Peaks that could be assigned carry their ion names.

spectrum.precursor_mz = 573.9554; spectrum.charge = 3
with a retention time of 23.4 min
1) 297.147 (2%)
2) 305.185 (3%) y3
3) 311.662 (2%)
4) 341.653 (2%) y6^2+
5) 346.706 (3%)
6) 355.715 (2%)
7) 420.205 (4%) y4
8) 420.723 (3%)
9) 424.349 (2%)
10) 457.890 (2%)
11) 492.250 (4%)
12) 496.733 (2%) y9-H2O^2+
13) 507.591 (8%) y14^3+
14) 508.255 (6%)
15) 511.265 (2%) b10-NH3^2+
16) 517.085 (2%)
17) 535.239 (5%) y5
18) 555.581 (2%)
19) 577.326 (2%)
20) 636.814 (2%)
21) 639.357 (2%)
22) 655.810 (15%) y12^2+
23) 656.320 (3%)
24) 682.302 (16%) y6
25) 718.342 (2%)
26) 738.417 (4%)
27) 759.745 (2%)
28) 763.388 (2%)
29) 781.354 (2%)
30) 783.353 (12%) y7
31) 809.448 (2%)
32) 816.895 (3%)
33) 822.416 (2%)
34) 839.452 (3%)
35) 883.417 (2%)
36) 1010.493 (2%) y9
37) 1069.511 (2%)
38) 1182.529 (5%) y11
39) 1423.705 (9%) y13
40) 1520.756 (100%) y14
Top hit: AQPLKDGQVTFDDGTK, near certain
Mods: none; Calculated mass: 1718.8475 Da; Share of listed intensity explained: 74%; Bonds covered: 10 of 15; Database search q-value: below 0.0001; Measured neutral mass: 1718.844 Da; Peptide ends: one end was not made by the enzyme

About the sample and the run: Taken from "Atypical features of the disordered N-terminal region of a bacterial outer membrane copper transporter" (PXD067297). The biological material was derived from Caulobacter vibrioides NA1000. The sample: strain: NA1000; medium: PYE. Cleaved with trypsin. These spectra were measured on timsTOF Pro.